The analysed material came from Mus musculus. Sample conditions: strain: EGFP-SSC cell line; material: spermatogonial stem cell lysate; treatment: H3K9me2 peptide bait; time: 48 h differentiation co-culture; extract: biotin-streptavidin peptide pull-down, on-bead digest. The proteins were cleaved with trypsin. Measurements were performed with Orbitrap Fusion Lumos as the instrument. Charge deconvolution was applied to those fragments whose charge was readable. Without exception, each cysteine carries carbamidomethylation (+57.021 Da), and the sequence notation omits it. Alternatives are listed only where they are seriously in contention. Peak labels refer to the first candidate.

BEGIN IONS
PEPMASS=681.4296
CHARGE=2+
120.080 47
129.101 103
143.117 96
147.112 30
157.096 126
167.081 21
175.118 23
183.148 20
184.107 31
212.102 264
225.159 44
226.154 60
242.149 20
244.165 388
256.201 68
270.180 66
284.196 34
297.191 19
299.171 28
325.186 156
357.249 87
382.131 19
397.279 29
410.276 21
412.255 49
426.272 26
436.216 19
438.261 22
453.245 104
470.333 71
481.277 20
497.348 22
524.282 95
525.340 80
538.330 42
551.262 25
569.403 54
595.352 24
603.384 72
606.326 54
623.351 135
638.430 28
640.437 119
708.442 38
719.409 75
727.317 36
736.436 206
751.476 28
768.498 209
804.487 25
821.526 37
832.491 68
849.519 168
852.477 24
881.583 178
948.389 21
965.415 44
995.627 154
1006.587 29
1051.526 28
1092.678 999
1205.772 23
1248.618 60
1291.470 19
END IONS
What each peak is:
a2+ 129.101
y1+ 147.112
b2+ 157.096
int(PN-CO) 184.107
int(PN) 212.102
y2-H2O+ 226.154
int(IQ) 242.149
y2+ 244.165
b3+ 270.180
int(AVL) 284.196
int(QAV) 299.171
int(LPN) 325.186
y3+ 357.249
int(AVLL) 397.279
int(IQAV) 412.255
int(PNIQ) 453.245
y4+ 470.333
b5+ 481.277
int(PNIQA) 524.282
y10-NH3++ 538.330
y5+ 569.403
y11++ 603.384
int(PNIQAV) 623.351
y6+ 640.437
y7-NH3+ 751.476
y7+ 768.498
y8+ 881.583
y9+ 995.627
y10+ 1092.678
y11+ 1205.772
Top hit: GVLPNIQAVLLPK (confidence 0.99)
Modifications: none
Backbone bonds with an ion: 11 of 12
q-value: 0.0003
Observed mass: 1360.845 Da
Termini: one end was not made by the enzyme
Order not shown by the fragments: G1-V2